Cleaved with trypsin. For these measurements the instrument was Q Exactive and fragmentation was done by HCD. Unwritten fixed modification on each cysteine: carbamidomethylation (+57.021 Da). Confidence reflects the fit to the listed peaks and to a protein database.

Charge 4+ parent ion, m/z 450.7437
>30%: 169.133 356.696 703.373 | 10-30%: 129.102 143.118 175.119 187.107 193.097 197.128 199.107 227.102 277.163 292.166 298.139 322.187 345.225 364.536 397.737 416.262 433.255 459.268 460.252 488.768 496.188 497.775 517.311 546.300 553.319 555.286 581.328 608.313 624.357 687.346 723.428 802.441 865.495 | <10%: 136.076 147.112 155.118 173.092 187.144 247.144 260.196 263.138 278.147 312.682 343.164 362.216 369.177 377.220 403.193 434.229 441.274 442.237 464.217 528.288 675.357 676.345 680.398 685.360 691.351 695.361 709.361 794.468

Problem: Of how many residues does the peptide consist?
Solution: Its length is 17 residues.

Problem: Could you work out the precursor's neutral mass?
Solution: Taking the proton mass 1.00728 off the m/z and then multiplying by 4 gives 1798.946 Da.

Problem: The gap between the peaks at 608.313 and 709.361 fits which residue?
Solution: Observed 101.048, residue mass 101.048, matched to threonine (T).

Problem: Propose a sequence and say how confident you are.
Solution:
1) LAHTANTPEAAVAHLQR (99%)

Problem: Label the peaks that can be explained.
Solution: y1 (175.119); y3 (416.262); y4 (553.319); y4^2 (277.163); y5 (624.357); y5^2 (312.682); y6 (723.428); y6^2 (362.216); y7 (794.468); y7^2 (397.737); y8 (865.495); y8^2 (433.255); y9^2 (497.775); y10^2 (546.300); y10^3 (364.536); b3 (322.187); b6 (608.313); b7 (709.361); y9-18^2 (488.768); b7-18 (691.351); int. PEA (298.139); int. PEAA (369.177)

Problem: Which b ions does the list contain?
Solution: b3, b6 and b7.

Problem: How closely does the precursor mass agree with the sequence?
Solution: The m/z calculates to 450.7432, so the error is +1.0 ppm.